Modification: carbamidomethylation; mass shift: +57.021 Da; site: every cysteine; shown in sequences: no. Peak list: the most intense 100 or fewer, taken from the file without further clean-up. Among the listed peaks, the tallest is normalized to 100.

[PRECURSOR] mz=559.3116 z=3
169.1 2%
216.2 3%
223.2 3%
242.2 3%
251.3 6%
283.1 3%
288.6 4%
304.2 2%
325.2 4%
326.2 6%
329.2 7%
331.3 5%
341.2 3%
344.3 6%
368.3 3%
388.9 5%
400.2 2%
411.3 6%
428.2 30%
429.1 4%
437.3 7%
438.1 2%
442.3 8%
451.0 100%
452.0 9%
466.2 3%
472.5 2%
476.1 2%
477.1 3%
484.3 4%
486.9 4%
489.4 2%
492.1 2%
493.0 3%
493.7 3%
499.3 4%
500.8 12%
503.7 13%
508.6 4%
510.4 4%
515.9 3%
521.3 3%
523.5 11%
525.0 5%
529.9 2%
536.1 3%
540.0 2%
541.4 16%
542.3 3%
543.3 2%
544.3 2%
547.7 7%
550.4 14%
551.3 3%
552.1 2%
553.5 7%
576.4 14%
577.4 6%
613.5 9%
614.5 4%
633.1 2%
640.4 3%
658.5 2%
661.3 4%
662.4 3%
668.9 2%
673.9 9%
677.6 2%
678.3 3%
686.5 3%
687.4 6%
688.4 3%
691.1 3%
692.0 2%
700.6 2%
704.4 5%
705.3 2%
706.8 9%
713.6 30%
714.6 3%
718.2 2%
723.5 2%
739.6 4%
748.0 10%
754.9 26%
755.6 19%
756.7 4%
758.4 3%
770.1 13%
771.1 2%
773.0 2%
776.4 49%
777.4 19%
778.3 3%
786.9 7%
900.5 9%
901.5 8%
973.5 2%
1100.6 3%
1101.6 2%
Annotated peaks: y5 576.4; y8 +PVQ 900.5; y8^2 451.0; y11^2 +PLD 613.5; y13^2 +AE 713.6; y14^2 +L 770.1; b2 +HL 251.3; b6 661.3; b7 +D 776.4; b10 +PVQ 1100.6; b8-H2O^2 428.2; y5 isotope 577.4; b7 isotope 777.4; b10 isotope 1101.6
Best candidate: HLAEPLDPVQPGKKF
Confidence: secure, 99%
PTMs: none
Elemental formula: C78H122N20O21
Explained intensity: 42%
Backbone bonds with an ion: 6 of 14
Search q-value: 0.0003
Residues the ladder does not order: A3-E4, P5-L6, P8-Q10, P11-F15

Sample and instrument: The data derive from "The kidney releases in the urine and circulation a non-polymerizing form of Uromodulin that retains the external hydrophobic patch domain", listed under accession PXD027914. The sample under study is from Homo sapiens. Digestion enzyme: chymotrypsin. The fragmentation method was CID. Low-resolution MS/MS; allow 0.5 m/z on fragment masses.